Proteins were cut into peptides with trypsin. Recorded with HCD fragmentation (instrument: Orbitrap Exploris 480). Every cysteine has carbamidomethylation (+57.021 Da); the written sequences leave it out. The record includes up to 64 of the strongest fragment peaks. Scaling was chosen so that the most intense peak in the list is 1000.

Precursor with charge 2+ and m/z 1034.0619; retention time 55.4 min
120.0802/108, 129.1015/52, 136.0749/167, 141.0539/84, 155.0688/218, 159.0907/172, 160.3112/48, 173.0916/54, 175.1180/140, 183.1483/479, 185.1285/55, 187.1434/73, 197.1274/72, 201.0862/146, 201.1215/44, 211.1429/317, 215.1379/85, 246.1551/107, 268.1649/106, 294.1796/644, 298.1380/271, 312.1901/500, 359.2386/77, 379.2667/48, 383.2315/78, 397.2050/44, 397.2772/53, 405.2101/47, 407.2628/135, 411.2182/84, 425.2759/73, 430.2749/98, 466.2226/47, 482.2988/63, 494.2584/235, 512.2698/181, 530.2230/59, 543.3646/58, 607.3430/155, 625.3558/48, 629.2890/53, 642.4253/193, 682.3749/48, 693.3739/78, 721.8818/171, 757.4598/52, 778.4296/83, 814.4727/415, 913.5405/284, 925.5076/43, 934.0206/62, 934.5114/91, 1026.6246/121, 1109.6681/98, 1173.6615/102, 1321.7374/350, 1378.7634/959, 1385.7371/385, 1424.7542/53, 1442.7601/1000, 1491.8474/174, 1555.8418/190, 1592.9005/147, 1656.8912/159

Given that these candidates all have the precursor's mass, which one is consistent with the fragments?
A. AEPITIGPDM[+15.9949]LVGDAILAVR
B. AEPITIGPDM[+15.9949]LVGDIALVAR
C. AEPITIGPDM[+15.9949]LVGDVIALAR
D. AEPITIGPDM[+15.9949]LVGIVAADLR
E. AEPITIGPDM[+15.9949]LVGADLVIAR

Answer C: AEPITIGPDM[+15.9949]LVGDVIALAR.

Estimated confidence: high
Annotation: a2 at 173.09 | y1 at 175.12 | int PI-CO at 183.15 | int IA at 185.13 | int IT-CO at 187.14 | int IT-H2O at 197.13 | b2 at 201.09 | int PI at 211.14 | int IT at 215.14 | y2 at 246.16 | int IGP at 268.16 | int PIT-H2O at 294.18 | b3 at 298.14 | int PIT at 312.19 | y3 at 359.24 | int VIAL at 397.28 | b4 at 411.22 | int PITI at 425.28 | y4 at 430.27 | int PITIG at 482.30 | b5-H2O at 494.26 | b5 at 512.27 | y5 at 543.36 | b6-H2O at 607.34 | b6 at 625.36 | int PDM[+15.9949]LVG at 629.29 | y6 at 642.43 | b7 at 682.37 | y13++ at 693.37 | y14++ at 721.88 | y7 at 757.46 | y15++ at 778.43 | y8 at 814.47 | y9 at 913.54 | y18-NH3++ at 925.51 | y18++ at 934.02 | y10 at 1026.62 | y11-CH4SO at 1109.67 | y11 at 1173.66 | y13-CH4SO at 1321.74 | y14-CH4SO at 1378.76 | y13 at 1385.74 | y14-H2O at 1424.75 | y14 at 1442.76 | y15-CH4SO at 1491.85 | y15 at 1555.84 | y16-CH4SO at 1592.90 | y16 at 1656.89